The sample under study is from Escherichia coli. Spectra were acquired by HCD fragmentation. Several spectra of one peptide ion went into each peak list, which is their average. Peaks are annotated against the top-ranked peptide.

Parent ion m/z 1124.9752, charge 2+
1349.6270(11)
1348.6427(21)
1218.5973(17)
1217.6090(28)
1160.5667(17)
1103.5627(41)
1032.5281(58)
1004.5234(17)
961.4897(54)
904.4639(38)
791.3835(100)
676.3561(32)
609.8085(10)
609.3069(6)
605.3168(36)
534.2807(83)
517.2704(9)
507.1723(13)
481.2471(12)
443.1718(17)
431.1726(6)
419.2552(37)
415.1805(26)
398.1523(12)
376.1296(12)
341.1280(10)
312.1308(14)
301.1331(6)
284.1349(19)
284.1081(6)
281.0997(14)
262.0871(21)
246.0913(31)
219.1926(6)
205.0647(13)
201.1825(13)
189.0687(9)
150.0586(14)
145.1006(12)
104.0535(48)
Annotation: 150.0586 -> y1 +M, 281.0997 -> y2 +M, 419.2552 -> b1 +(itraq8)-N, 534.2807 -> b2 +D, 605.3168 -> b3 +A, 676.3561 -> b4 +A, 791.3835 -> b5 +D, 904.4639 -> b6 +L, 961.4897 -> b7 +G, 1032.5281 -> b8 +A, 1103.5627 -> b9 +A, 1160.5667 -> b10 +G, 1217.6090 -> b11 +G, 1348.6427 -> b12 +M, 1004.5234 -> a8, 189.0687 -> internal-GM, 205.0647 -> internal-GM(ox), 246.0913 -> internal-GGM, 262.0871 -> internal-GGM(ox), 104.0535 -> M immonium, 1218.5973 -> b11 M+1, 1349.6270 -> b12 M+1
Candidate peptides:
  (itraq8)-NDAADLGAAGGMGGM(ox)GGMGGMM [45%]
  (itraq8)-NDAADLGAAGGMGGMGGM(ox)GGMM [45%]
The site of the modification is ambiguous.
Protein's organism: Escherichia coli